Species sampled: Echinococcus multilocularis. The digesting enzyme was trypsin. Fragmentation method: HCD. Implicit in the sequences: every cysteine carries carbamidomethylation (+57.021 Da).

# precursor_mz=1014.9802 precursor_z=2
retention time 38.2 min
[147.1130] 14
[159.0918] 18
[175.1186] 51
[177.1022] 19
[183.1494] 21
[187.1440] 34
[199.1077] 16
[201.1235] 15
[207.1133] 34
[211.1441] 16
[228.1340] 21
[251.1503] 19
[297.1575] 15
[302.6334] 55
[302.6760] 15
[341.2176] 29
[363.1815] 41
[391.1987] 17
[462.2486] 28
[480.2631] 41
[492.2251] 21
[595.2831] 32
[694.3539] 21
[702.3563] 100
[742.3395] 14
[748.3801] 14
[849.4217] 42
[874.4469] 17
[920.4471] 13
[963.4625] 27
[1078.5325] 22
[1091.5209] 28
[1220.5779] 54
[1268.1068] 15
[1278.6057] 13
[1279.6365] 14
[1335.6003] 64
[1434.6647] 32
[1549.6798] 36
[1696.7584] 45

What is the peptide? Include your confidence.
GFKFDVDEQNFPIEGMR, 99%

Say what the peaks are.
175.1186 (y1), 363.1815 (y3), 492.2251 (y4), 702.3563 (y6), 849.4217 (y7), 963.4625 (y8), 1091.5209 (y9), 1220.5779 (y10), 1335.6003 (y11), 1434.6647 (y12), 1549.6798 (y13), 1696.7584 (y14), 480.2631 (b4), 595.2831 (b5), 694.3539 (b6), 462.2486 (b4-H2O), 177.1022 (a2), 183.1494 (internal PI-CO), 211.1441 (internal PI), 391.1987 (internal KFD)

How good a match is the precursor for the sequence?
From the calculated m/z, 1014.9778, an error of +2.3 ppm follows.

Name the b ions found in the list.
b4, b5 and b6.

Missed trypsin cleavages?
Count: 1. Location: after K3.

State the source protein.
Sodium/potassium-transporting ATPase subunit alpha (EmuJ_000342600, A0A068Y2K7), residues 570 to 586.